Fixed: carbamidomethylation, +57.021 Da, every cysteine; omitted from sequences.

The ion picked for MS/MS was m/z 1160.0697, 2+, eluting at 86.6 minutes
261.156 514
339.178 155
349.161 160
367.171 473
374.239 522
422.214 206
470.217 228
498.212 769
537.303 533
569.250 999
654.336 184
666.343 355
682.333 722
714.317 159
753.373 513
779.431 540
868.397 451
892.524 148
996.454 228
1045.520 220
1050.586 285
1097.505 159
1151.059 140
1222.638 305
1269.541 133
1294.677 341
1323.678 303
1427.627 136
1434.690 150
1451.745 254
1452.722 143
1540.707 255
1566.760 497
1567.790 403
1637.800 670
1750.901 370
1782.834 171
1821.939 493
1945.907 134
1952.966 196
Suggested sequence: unidentified
Neutral mass: 2318.125 Da

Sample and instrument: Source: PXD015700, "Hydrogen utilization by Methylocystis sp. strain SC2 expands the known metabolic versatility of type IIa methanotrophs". Origin (species): Methylocystis hydrogenophila. Experimental condition: strain: SC2; material: cells. Enzyme used for proteolysis: trypsin. The instrument used was Q Exactive.